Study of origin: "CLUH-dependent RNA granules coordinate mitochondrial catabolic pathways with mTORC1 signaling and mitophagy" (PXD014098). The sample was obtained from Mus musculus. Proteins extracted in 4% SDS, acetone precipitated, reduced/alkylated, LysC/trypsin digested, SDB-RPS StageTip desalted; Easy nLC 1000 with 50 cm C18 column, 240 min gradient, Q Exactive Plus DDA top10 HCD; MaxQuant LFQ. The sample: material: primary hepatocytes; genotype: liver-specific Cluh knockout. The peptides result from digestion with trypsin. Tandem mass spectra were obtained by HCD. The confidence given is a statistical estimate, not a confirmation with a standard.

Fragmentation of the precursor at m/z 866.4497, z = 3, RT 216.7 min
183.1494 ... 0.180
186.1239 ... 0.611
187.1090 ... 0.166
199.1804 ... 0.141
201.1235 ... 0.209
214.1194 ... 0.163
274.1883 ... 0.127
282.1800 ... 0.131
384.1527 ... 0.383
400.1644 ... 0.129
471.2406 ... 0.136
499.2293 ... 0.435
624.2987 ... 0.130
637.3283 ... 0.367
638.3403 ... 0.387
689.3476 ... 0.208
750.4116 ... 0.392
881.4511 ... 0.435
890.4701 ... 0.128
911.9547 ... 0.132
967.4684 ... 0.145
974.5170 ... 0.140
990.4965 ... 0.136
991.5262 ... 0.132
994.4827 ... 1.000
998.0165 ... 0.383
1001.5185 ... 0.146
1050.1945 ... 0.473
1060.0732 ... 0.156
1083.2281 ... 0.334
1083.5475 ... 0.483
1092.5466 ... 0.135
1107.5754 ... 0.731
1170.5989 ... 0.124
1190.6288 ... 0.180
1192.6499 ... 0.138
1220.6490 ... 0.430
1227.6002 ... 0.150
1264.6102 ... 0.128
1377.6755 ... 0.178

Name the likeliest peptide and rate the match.
FDHVPLATPNGDILIQ[Deamidated]DLSFEVR
Match probability: 98%

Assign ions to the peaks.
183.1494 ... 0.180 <?>
186.1239 ... 0.611 <?>
187.1090 ... 0.166 <?>
199.1804 ... 0.141 <?>
201.1235 ... 0.209 <LS internal>
214.1194 ... 0.163 <?>
274.1883 ... 0.127 <y2>
282.1800 ... 0.131 <PLA internal>
384.1527 ... 0.383 <PNGD internal>
400.1644 ... 0.129 <b3>
471.2406 ... 0.136 <?>
499.2293 ... 0.435 <b4>
624.2987 ... 0.130 <b12-NH3^2>
637.3283 ... 0.367 <y5>
638.3403 ... 0.387 <?>
689.3476 ... 0.208 <b13^2>
750.4116 ... 0.392 <y6>
881.4511 ... 0.435 <b8>
890.4701 ... 0.128 <?>
911.9547 ... 0.132 <?>
967.4684 ... 0.145 <?>
974.5170 ... 0.140 <?>
990.4965 ... 0.136 <?>
991.5262 ... 0.132 <?>
994.4827 ... 1.000 <y8>
998.0165 ... 0.383 <?>
1001.5185 ... 0.146 <y18^2>
1050.1945 ... 0.473 <?>
1060.0732 ... 0.156 <?>
1083.2281 ... 0.334 <?>
1083.5475 ... 0.483 <?>
1092.5466 ... 0.135 <b10>
1107.5754 ... 0.731 <y9>
1170.5989 ... 0.124 <?>
1190.6288 ... 0.180 <?>
1192.6499 ... 0.138 <?>
1220.6490 ... 0.430 <y10>
1227.6002 ... 0.150 <?>
1264.6102 ... 0.128 <b12>
1377.6755 ... 0.178 <b13>

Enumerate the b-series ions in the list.
b3, b4, b8, b10, b12 and b13.

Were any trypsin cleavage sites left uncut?
No.

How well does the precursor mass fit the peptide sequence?
theoretical_mz=866.4464; error=+3.8 ppm.